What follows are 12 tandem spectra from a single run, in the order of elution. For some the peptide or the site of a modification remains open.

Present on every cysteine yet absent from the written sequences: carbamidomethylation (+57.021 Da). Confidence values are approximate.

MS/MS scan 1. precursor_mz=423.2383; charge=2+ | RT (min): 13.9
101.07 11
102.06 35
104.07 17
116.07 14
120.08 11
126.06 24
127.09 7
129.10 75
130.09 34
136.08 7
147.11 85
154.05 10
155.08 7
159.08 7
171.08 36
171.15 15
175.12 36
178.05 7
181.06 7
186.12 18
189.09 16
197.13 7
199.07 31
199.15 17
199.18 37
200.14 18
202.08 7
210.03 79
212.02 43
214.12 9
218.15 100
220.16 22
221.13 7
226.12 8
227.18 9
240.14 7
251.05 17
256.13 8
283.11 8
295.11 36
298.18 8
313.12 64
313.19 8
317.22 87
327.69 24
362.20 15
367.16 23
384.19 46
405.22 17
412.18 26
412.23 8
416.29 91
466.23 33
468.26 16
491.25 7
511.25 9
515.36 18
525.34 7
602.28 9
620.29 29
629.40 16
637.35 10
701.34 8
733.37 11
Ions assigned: y1 +K (147.11), y2 +A (218.15), y3 +V (317.22), y4 +V (416.29), y5 +V (515.36), y6 +N (629.40), y1-18 (129.10), y1-17 (130.09), y2-18 (200.14), b2-18 (199.07), b3-18 (313.12), b4-18 (412.18), b5-18 (511.25), a1 (102.06), a2 (189.09), internal NVV (313.19)
First choice: ESNVVVAK
Probability correct: 0.98
Chemical formula: C36H64N10O13
Backbone bonds with an ion: 6 of 7
Residues the ladder does not order: E1-S2

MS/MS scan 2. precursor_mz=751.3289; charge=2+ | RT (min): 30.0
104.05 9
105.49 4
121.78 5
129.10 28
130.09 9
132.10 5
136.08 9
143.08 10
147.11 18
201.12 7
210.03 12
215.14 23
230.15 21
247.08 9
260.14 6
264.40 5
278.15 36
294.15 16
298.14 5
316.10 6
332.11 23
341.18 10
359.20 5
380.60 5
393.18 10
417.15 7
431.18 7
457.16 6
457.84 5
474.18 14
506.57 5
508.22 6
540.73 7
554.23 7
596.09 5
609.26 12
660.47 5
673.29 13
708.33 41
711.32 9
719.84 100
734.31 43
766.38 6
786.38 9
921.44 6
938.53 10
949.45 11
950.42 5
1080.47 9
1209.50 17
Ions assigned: no ion series assigned
First choice: no peptide assigned

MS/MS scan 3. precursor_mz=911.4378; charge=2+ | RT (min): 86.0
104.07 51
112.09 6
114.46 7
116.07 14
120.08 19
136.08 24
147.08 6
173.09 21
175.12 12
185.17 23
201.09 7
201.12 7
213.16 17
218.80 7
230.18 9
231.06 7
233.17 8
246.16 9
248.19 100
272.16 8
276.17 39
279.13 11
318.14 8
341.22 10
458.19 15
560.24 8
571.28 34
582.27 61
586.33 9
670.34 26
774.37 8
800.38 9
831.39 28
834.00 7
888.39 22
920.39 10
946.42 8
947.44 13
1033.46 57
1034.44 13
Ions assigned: y1 +R (175.12), y2 +A (246.16), y7 (774.37), y8 +G (831.39), y9 +D (946.42), y10 +S (1033.46), b2 +LV (213.16), y5-18 (571.28), a2 (185.17), immonium R-17 (112.09), immonium Y (136.08)
First choice: LVYGENISDGGQDDLAR
Probability correct: 0.90
Chemical formula: C76H120N22O30
Backbone bonds with an ion: 7 of 16
Residues the ladder does not order: L1-V2, Y3-I7, G11-L15

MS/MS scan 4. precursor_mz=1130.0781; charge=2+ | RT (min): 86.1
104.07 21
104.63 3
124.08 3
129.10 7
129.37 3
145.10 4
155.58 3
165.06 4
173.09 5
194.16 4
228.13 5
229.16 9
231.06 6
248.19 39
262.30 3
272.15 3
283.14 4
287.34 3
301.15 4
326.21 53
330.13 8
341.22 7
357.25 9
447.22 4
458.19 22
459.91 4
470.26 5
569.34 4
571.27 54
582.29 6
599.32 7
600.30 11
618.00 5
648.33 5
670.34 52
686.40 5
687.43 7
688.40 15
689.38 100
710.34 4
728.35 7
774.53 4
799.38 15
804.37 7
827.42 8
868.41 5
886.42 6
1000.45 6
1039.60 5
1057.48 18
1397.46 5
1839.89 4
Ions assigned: no ion series assigned
First choice: no peptide assigned

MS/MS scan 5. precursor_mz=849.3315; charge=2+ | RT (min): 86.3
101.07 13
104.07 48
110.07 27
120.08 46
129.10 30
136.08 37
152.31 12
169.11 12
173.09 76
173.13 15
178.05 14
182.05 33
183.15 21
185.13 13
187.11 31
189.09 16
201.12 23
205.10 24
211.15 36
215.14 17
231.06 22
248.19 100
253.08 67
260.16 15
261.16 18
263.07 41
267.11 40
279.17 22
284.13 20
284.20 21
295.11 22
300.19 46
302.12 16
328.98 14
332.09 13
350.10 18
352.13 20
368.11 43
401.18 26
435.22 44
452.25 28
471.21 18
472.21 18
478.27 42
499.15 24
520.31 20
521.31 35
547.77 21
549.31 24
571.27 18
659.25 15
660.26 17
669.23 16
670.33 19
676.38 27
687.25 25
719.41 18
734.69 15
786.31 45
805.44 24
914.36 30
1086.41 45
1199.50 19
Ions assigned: y2 +M[Oxidation]S (253.08), y3 +D (368.11), y4 +M (499.15), b2 +HE (267.11), b6 (687.25), b7 +V (786.31), b9 +GA (914.36), b11 +GD (1086.41), b12 +I (1199.50), y2-64 (189.09), y3-18 (350.10), b6-18 (669.23), a6 (659.25), immonium H (110.07)
First choice: HESDSMVGAGDIMDM[Oxidation]S
Probability correct: 0.90
Chemical formula: C65H104N18O29S3
Backbone bonds with an ion: 8 of 15
Residues the ladder does not order: H1-E2, S3-M6, G8-A9, G10-D11, M15-S16

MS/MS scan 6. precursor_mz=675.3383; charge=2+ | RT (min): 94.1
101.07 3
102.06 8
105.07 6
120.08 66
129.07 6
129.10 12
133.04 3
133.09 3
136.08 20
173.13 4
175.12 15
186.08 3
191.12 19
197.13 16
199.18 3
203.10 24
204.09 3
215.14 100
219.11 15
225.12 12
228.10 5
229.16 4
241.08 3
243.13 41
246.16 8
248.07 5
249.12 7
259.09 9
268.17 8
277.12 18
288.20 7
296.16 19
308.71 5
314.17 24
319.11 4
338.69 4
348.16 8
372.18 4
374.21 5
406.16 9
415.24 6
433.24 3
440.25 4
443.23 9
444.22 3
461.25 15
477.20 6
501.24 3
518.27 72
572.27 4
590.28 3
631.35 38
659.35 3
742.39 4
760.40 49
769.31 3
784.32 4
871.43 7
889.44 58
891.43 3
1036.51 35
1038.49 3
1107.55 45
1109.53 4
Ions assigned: y1 +R (175.12), y6 (889.44), y7 +F (1036.51), y8 +A (1107.55), b2 +LE (243.13), b3 +A (314.17), b4 +F (461.25), y6-18 (871.43), b2-18 (225.12), b3-18 (296.16), b4-18 (443.23), a2 (215.14), a4 (433.24), internal AF-28 (191.12), internal AF (219.11), internal EAF (348.16), immonium E (102.06), immonium F (120.08)
First choice: LEAFFWFFSR
Probability correct: 0.45

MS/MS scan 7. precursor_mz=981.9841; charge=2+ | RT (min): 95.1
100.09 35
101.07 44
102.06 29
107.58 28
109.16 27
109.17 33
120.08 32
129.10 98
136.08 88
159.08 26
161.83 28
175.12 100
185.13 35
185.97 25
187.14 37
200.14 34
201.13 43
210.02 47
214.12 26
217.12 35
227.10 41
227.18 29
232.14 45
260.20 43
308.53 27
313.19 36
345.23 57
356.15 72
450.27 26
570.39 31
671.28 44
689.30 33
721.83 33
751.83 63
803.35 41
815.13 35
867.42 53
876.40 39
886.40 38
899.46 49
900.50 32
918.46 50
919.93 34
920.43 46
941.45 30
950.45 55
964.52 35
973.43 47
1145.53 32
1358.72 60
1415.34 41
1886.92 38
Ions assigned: no ion series assigned
First choice: not identified

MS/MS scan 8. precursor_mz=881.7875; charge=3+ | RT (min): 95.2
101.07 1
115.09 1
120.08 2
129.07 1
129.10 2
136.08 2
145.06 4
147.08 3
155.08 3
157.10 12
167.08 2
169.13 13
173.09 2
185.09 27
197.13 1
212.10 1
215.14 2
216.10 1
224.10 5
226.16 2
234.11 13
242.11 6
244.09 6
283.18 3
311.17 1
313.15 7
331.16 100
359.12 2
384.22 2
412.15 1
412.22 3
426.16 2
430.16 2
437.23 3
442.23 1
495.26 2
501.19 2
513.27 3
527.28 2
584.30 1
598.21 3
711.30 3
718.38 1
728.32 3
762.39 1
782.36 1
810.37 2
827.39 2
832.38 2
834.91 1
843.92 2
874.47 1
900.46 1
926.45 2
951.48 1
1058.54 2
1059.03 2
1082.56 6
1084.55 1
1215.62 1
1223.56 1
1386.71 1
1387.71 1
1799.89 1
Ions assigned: no ion series assigned
First choice: none found

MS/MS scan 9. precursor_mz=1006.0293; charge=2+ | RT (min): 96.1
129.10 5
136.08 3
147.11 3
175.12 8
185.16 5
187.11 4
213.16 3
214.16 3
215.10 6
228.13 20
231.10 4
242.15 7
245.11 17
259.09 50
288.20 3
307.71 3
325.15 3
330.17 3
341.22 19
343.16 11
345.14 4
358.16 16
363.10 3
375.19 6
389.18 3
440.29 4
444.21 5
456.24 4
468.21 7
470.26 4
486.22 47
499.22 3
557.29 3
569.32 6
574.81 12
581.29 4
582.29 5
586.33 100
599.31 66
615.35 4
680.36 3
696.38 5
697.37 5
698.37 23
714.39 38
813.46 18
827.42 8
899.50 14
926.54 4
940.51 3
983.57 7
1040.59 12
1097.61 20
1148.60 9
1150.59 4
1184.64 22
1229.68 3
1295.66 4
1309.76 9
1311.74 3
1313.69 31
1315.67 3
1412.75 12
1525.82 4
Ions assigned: no ion series assigned
First choice: unassigned

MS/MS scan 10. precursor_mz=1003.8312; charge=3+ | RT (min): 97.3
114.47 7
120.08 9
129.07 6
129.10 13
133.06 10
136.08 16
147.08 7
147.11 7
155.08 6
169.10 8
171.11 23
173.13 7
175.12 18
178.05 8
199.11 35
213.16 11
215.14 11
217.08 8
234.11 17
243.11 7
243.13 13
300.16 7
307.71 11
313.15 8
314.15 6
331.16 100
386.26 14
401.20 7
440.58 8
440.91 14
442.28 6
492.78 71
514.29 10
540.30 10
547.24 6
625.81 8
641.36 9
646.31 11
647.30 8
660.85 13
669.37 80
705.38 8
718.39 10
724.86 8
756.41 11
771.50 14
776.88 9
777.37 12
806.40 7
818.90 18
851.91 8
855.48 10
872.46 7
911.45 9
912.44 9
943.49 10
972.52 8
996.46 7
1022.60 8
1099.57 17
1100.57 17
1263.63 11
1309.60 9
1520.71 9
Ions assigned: no ion series assigned
First choice: no reliable match

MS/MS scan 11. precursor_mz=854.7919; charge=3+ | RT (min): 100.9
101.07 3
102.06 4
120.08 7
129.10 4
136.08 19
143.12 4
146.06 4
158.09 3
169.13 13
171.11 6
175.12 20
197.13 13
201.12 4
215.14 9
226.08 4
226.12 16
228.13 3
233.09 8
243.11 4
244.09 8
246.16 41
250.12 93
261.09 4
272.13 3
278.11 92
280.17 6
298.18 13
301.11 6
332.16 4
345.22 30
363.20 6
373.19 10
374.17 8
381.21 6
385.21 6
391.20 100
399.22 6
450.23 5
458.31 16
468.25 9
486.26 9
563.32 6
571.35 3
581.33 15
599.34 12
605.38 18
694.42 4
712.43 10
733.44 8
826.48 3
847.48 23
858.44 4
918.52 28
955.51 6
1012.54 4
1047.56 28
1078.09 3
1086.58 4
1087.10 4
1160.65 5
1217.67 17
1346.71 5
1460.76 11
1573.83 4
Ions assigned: y1 +R (175.12), y2 +A (246.16), y3 +V (345.22), y4 +L (458.31), y5 +F (605.38), y6 +Q (733.44), y7 +N (847.48), y8 +A (918.52), y9 +E (1047.56), y10 +L (1160.65), y11 +G (1217.67), y12 +E (1346.71), y13 +N (1460.76), y14 +I (1573.83), b2 +NY (278.11), b3 +I (391.20), y1-17 (158.09), b2-17 (261.09), b3-18 (373.19), b3-17 (374.17), b8-18 (858.44), a2 (250.12), a3 (363.20), internal GL-28 (143.12), internal PV-28 (169.13), internal GL (171.11), internal PV (197.13), internal VT (201.12), internal NE-18 (226.08), internal IN (228.13), internal NQ (243.11), internal NE (244.09), internal PVT-18 (280.17), internal PVT (298.18), internal NEG (301.11), internal PVTT (399.22), internal PVTTS (486.26), internal PVTTSL (599.34), immonium Q (101.07), immonium E (102.06), immonium F (120.08), immonium Y (136.08)
First choice: NYIPVTTSLINEGLEANQFLVAR
Probability correct: 0.99
Chemical formula: C115H184N30O36
Backbone bonds with an ion: 16 of 22
Residues the ladder does not order: N1-Y2, P4-L9

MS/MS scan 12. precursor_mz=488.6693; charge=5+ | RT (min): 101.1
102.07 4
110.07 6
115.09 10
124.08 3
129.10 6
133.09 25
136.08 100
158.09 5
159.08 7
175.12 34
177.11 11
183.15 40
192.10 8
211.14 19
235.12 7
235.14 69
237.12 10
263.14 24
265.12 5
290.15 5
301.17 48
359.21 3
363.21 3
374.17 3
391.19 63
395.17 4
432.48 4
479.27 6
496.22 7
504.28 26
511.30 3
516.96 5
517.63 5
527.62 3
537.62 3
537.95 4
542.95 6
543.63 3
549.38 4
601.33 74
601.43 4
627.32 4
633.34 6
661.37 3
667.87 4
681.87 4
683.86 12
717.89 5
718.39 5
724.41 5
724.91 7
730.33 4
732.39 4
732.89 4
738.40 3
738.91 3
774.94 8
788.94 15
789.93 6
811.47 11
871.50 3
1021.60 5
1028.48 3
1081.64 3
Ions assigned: y1 +R (175.12), y2 +D (290.15), y3 +T (391.19), y4 +I (504.28), y5 +P (601.33), y5^2 (301.17), y7 +PL (811.47), b2 +VY (263.14), b15^3 (543.63), y1-17 (158.09), y3-17 (374.17), a2 (235.14), internal TG (159.08), internal PL-28 (183.15), internal PL (211.14), internal HP (235.12), internal YT-28 (237.12), internal YT (265.12), internal GAEH (395.17), immonium H (110.07), immonium Y (136.08)
First choice: VYTGAEHPHVAQKPLPLPITDR
Probability correct: 0.90
Chemical formula: C111H175N31O31
Backbone bonds with an ion: 7 of 21
Residues the ladder does not order: V1-Y2, T3-L15, P16-L17

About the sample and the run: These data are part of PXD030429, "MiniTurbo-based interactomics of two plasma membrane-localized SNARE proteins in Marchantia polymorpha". Species sampled: Marchantia polymorpha. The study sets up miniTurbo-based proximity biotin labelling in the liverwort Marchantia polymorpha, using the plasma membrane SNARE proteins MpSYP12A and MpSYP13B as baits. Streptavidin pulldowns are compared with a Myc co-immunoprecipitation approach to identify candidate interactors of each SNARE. For digestion, trypsin was used. Note that the data were acquired on Q Exactive with HCD fragmentation.